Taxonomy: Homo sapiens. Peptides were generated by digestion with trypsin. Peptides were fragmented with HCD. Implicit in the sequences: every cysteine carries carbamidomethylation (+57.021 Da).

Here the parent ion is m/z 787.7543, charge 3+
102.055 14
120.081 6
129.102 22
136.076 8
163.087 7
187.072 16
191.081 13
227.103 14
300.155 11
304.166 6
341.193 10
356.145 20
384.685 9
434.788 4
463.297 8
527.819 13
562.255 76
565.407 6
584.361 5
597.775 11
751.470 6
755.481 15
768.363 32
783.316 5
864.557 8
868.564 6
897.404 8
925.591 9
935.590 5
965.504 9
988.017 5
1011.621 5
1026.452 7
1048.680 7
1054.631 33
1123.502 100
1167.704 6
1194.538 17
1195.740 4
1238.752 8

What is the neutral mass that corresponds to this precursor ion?
Neutral mass = 3 × (m/z − 1.00728) = 2360.241 Da.

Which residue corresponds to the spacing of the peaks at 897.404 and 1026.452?
Gap: 129.048 | Match: glutamate (E) | Residue mass: 129.043

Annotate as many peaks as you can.
immonium E 102.055, immonium F 120.081, y1-H2O 129.102, a1 163.087, internal GE 187.072, b1 191.081, internal PE 227.103, internal IGE 300.155, b2 304.166, y3 341.193, internal PEE 356.145, y7²⁺ 384.685, b7²⁺ 434.788, b8²⁺ 463.297, b9²⁺ 527.819, y10²⁺ 562.255, b10²⁺ 584.361, y11²⁺ 597.775, b6 755.481, y7 768.363, b7 868.564, y8 897.404, b8 925.591, y18²⁺ 965.504, y9 1026.452, b9 1054.631, y10 1123.502, b10 1167.704, y11 1194.538, b11 1238.752

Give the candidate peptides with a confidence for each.
[Carbamyl]-FLKPLLIGELAPEEPSQDHGK
Confidence: 99%

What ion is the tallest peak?
The signal at m/z 1123.502 is annotated y10: the last 10 residues (PEEPSQDHGK), charge 1+.

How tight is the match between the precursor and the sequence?
Error +1.5 ppm vs. calculated m/z 787.7531.